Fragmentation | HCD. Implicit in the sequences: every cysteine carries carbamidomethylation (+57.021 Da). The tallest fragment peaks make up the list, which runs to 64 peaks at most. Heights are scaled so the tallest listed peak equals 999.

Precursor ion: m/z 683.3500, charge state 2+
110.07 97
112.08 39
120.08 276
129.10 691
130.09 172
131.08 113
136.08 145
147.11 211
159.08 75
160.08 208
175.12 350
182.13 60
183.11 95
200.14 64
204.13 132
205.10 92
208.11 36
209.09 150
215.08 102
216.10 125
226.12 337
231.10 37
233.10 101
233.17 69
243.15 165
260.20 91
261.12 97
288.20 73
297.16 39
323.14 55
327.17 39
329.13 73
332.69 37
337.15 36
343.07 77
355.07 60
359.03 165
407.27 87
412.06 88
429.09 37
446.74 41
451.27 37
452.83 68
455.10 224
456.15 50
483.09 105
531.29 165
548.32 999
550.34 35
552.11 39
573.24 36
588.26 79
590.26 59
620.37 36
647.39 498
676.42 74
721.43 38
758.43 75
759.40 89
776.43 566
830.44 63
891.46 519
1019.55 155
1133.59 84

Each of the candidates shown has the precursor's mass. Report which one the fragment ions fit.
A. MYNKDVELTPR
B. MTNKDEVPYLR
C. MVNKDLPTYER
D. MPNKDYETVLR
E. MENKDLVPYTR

The answer is B, MTNKDEVPYLR. The counts of b and y ions that match are 1 for A, 11 for B, 1 for C, 2 for D and 1 for E.

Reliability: 90%
Marked peaks: 175.12 y1 | 288.20 y2 | 451.27 y3 | 548.32 y4 | 647.39 y5 | 776.43 y6 | 891.46 y7 | 1019.55 y8 | 1133.59 y9 | 233.10 b2 | 590.26 b5 | 531.29 y4-17 | 758.43 y6-18 | 759.40 y6-17 | 215.08 b2-18 | 329.13 b3-18 | 573.24 b5-17 | 205.10 a2 | 216.10 int(TN) | 243.15 int(NK) | 261.12 int(PY) | 136.08 Imm-Y